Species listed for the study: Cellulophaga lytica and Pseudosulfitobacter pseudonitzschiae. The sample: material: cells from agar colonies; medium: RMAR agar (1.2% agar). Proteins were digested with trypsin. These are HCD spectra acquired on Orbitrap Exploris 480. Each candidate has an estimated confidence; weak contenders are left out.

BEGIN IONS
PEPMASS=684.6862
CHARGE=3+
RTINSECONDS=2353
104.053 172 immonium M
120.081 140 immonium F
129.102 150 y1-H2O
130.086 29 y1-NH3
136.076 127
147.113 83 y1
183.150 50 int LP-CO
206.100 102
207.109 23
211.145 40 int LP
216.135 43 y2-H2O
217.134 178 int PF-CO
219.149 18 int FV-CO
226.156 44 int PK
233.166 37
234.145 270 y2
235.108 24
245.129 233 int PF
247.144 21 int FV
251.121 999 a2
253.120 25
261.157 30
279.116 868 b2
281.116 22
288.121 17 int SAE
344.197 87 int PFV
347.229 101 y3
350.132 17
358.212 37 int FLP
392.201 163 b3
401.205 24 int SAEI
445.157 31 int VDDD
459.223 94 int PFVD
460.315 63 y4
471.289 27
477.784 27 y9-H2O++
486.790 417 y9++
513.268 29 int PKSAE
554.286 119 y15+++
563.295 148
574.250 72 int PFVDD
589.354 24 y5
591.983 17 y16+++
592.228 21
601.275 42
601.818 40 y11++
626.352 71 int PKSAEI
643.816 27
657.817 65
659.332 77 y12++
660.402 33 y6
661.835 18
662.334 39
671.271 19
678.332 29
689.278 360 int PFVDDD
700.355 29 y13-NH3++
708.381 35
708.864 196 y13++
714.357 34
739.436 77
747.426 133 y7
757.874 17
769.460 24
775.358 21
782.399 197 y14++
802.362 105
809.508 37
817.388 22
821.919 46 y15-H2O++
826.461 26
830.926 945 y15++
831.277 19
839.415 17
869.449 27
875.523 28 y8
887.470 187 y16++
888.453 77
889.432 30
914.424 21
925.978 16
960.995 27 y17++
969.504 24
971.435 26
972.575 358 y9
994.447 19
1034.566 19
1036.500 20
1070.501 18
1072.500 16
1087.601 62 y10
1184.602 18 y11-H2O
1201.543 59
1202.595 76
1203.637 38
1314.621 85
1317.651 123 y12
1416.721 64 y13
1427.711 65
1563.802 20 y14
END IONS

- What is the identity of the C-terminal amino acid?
  Lysine, i.e. K.

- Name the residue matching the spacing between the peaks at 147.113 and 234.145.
  The residue matching the gap of 87.032 is serine (S), residue mass 87.032.

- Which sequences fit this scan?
  MFLPFVDDDPKSAEIISK [very strong, 99%]